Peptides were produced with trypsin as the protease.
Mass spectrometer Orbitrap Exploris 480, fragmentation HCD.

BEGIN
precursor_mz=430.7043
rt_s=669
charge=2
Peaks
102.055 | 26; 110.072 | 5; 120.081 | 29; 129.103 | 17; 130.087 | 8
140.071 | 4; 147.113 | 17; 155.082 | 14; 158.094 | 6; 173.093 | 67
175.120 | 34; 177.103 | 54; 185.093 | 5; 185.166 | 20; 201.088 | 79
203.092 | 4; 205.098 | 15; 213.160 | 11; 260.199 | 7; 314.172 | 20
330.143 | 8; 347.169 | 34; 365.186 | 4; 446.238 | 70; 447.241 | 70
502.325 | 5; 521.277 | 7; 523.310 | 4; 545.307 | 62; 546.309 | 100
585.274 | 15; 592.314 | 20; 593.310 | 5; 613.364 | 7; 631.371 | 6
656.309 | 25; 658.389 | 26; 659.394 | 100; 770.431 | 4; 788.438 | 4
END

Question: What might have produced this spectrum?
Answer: GFAGYM[+15.9949]AK - near certain

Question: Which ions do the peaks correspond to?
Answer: 147.11: y1; 365.19: y3; 585.27: y5; 656.31: y6; 205.10: b2; 129.10: y1-H2O; 130.09: y1-NH3; 521.28: y5-CH4SO; 592.31: y6-CH4SO; 177.10: a2; 120.08: immonium F
Likely co-fragmented peptide: AEIVVGDR, 2+, precursor 429.74. Ions: 175.12: y1; 201.09: b2; 314.17: b3; 347.17: y3; 446.24: y4; 545.31: y5; 658.39: y6